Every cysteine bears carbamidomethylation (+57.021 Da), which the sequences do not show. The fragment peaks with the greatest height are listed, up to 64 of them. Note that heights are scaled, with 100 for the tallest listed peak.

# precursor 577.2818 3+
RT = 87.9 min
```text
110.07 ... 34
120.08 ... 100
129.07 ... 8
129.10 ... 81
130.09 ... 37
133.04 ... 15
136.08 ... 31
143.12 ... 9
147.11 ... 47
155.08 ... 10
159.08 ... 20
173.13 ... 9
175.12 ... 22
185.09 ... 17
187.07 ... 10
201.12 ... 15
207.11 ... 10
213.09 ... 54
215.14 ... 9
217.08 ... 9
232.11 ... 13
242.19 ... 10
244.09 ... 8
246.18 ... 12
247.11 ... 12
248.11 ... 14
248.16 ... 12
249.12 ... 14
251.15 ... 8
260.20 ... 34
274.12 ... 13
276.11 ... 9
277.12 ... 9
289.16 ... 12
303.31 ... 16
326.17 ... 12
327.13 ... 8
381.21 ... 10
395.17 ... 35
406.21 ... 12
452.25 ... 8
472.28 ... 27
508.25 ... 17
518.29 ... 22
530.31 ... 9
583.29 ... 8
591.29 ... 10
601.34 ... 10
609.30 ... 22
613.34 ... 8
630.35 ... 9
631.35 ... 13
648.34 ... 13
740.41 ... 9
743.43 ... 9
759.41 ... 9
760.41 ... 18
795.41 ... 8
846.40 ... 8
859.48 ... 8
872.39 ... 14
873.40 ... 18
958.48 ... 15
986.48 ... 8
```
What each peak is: 110.07 is immonium H, 120.08 is immonium F, 129.10 is y1-H2O, 130.09 is y1-NH3, 133.04 is immonium C(cam), 147.11 is y1, 159.08 is a2, 187.07 is b2, 246.18 is y2, 327.13 is int PDN, 395.17 is b4, 406.21 is y3, 508.25 is b5, 591.29 is b6-H2O, 609.30 is b6, 648.34 is y5, 795.41 is y6
Rank 1: DAAHITPDNFELCVK
Reliability: confident
Modifications: only the fixed ones
Formula: C75H116N20O25S
Precursor mass error: +5.5 ppm
Matched intensity: 43%
Protein match: Golgi-specific brefeldin A-resistance guanine nucleotide exchange factor 1 (Gbf1, Q6DFZ1)
Residues: 1404-1418
Taxon: Mus musculus

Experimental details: The specimen is from Mus musculus. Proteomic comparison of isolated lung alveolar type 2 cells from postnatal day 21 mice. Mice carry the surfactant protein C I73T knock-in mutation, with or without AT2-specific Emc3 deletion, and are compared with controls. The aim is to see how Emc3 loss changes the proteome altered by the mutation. Sample conditions: strain: C57BL/6J; material: isolated lung alveolar type 2 cells; genotype: Sftpc I73T knock-in with Emc3 deletion in AT2 cells (I73T/CreERT;Emc3 flox/flox). The proteins underwent trypsin digestion. The mass spectrometer used was Q Exactive HF, with HCD as the fragmentation method.